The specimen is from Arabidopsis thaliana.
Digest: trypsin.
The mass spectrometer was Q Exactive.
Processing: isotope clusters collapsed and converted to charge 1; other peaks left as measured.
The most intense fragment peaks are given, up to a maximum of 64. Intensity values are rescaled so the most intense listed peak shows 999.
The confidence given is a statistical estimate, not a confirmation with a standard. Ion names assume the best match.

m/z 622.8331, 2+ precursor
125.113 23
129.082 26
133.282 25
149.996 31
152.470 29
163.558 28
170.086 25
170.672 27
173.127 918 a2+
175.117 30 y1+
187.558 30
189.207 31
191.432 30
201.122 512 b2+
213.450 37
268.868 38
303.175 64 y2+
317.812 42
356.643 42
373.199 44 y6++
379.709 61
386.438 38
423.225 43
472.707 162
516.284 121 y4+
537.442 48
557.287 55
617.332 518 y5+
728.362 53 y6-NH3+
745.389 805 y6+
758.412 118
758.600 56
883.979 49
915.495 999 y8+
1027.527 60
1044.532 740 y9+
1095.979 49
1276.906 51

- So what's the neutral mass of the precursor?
  1243.652 Da. Working: subtract the proton mass 1.00728 from the m/z, then multiply by 2.

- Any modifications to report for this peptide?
  None to report.

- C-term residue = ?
  Arginine, written R.

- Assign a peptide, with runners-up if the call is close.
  {"SLEGLQTNVQR": 0.99}

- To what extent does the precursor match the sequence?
  The theoretical value, m/z 622.8333, yields a relative error of -0.3 ppm.